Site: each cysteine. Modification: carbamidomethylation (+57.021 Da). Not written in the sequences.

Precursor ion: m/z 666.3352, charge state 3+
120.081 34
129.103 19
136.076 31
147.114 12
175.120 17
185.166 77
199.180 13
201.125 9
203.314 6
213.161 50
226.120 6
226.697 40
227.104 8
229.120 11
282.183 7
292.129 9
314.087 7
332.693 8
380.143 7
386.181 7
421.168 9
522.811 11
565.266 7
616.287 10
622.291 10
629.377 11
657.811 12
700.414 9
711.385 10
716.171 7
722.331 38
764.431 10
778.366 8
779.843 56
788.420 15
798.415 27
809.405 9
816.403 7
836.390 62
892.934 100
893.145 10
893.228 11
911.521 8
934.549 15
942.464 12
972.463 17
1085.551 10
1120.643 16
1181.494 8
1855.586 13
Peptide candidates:
  IVILDEADSMTSAAQAALR plus a sodium ion in place of a proton (+21.982 Da), site not determined	probable
Fragment matches: 175.12 y1 | 185.17 a2 | 201.13 internal LD-CO | 213.16 b2 | 229.12 internal LD | 622.29 y12++ | 629.38 y6 | 657.81 y13++ | 700.41 y7 | 722.33 y14++ | 779.84 y15++ | 836.39 y16++ | 892.93 y17++ | 942.46 y18++

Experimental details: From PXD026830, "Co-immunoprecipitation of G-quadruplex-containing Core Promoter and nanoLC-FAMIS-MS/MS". The sample was taken from Homo sapiens. Proteins were cut into peptides with trypsin. Precursors were fragmented using HCD; instrument: Orbitrap Exploris 480.